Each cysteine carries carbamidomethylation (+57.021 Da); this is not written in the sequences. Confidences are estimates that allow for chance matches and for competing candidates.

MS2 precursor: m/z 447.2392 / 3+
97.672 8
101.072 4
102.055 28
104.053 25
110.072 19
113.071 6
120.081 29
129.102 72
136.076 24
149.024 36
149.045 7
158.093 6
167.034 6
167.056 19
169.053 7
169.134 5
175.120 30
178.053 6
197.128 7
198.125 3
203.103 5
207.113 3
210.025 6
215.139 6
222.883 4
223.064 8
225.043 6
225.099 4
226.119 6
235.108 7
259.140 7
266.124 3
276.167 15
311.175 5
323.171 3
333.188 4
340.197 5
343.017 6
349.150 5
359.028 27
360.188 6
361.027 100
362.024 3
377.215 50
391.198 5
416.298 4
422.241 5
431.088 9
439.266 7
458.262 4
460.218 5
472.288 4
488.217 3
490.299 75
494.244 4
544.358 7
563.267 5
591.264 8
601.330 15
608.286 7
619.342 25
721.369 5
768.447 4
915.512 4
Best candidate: MKYANLELTTR, 98%
Elemental formula: C58H98N16O18S; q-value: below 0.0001; Source protein: Uncharacterized protein (LtaPh_3032700, A0A640KMK1); Location: 10-20; Neutral mass: 1338.696 Da
Peak assignments:
- imm(E), 102.055
- imm(M), 104.053
- imm(Y), 136.076
- y1-17, 158.093
- y1, 175.120
- b3-18^2, 203.103
- y2-17, 259.140
- y2, 276.167
- int(YAN), 349.150
- y3-17, 360.188
- y3, 377.215
- y4-18, 472.288
- y4, 490.299
- b4, 494.244
- b5-17, 591.264
- y5-18, 601.330
- b5, 608.286
- y5, 619.342
- b6, 721.369

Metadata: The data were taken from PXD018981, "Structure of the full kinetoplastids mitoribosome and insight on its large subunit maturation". Organisms in this study: Leishmania tarentolae and Trypanosoma cruzi cruzi. Proteins were cut into peptides with trypsin. Data acquired on Q Exactive.